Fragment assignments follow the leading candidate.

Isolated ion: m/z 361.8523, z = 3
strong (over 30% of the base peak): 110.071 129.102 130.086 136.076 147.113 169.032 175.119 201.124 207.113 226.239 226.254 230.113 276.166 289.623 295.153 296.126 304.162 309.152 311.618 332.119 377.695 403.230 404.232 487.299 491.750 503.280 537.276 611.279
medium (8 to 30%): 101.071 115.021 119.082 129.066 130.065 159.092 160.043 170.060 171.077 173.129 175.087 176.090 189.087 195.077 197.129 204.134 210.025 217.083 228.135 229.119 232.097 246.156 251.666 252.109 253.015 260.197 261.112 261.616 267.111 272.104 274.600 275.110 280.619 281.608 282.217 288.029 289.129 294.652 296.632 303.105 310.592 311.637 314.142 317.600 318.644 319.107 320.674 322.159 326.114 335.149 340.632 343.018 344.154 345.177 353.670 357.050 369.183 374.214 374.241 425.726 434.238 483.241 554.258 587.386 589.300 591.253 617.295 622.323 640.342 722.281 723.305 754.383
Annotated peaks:
147.113 → y_1+ +K
260.197 → y_2+ +L
374.241 → y_3+ +N
503.280 → y_4+ +E
640.342 → y_5+ +H
320.674 → y_5++
754.383 → y_6+ +N
377.695 → y_6++
434.238 → y_7++ +L
491.750 → y_8++ +D
217.083 → b_2+ +TD
129.102 → y_1-H2O+
130.086 → y_1-NH3+
622.323 → y_5-H2O+
369.183 → y_6-NH3++
425.726 → y_7-NH3++
483.241 → y_8-NH3++
189.087 → a_2+
110.071 → Imm-H
Best hit: TDLNHENLK (confidence 0.99)
Elemental formula: C45H74N14O17
Precursor error: -0.5 ppm
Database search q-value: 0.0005
Species: Homo sapiens
Precursor neutral mass: 1082.535 Da

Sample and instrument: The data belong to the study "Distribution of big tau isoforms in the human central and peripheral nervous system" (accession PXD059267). The sample was prepared from Homo sapiens. Cleavage enzyme: trypsin. The fragmentation method was HCD, and the measurements were made on Orbitrap Exploris 480.